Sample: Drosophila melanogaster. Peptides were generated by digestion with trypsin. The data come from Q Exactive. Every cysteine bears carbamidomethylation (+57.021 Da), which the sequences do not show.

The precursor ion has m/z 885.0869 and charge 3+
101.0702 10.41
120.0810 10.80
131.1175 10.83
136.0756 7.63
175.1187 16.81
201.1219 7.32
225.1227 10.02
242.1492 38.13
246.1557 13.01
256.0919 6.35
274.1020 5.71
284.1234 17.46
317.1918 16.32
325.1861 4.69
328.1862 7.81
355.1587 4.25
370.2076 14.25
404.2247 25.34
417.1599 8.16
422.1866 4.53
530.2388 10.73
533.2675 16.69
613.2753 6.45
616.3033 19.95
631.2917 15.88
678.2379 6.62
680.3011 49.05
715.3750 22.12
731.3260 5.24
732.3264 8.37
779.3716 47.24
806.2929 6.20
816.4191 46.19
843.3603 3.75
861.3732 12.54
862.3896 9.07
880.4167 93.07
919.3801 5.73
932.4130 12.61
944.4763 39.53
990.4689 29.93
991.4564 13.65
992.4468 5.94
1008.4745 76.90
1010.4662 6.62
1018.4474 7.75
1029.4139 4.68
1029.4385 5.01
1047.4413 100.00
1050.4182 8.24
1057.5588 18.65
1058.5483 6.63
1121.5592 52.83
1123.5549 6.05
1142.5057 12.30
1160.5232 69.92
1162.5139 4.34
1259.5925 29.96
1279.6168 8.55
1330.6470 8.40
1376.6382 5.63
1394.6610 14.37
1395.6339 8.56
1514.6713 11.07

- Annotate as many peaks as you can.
  175.12 y1 +R
246.16 y2 +A
317.19 y3 +A
404.22 y4 +S
533.27 y5 +E
680.30 y6 +M[+15.9949]
779.37 y7 +V
880.42 y8 +T
1008.47 y9 +Q
1121.56 y10 +L
1394.66 y13 +DSA
242.15 b2 +IQ
370.21 b3 +Q
530.24 b4 +C
631.29 b5 +T
732.33 b6 +T
861.37 b7 +E
932.41 b8 +A
1047.44 b9 +D
1160.52 b10 +I
1259.59 b11 +V
616.30 y6-CH4SO
715.38 y7-CH4SO
816.42 y8-CH4SO
944.48 y9-CH4SO
990.47 y9-H2O
991.46 y9-NH3
1057.56 y10-CH4SO
1376.64 y13-H2O
225.12 b2-NH3
613.28 b5-H2O
843.36 b7-H2O
1029.44 b9-H2O
1514.67 b14-H2O
201.12 internal-TV
256.09 internal-DSA-H2O
274.10 internal-DSA
328.19 internal-DIV
417.16 internal-TEAD
101.07 Q immonium

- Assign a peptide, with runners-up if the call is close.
  IQQCTTEADIVDSALQTVM[+15.9949]ESAAR
Posterior probability: 0.99
Other possibilities: n/a

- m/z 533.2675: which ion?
  m/z: 533.2675 | Ion: y5 | Description: the last 5 residues (ESAAR), charge 1+

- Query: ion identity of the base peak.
  m/z 1047.4413: b9, the first 9 residues (IQQCTTEAD), charge 1+.

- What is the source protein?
  Glutamate dehydrogenase (bb8, Q9VCN3), residues 473 to 496.